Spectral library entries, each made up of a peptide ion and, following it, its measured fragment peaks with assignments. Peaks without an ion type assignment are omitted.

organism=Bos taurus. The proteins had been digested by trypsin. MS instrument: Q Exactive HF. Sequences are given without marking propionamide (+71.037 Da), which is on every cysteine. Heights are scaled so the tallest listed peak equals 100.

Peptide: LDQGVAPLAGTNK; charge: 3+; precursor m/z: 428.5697
101.0709 14 immonium Q
129.1025 100 y1-18
130.0865 33 y1-17
147.1128 57 y1
228.1338 35 GVA internal
350.7038 28 y7^2
419.2243 28 y4
490.2602 60 y5
513.2621 26 b5
584.3008 25 b6
603.3437 21 y6
700.4003 34 y7
Estimated confidence: firm

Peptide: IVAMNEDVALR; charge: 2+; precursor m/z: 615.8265
86.0968 100 immonium L/I
87.0558 7 immonium N
158.0926 11 y1-17
175.1195 13 y1
185.1284 20 AL internal
185.1647 90 a2
213.1591 55 b2
284.1969 22 b3
573.3351 12 y5
702.3686 8 y6
816.4185 24 y7
947.4565 24 y8
1018.4966 53 y9
Estimated confidence: firm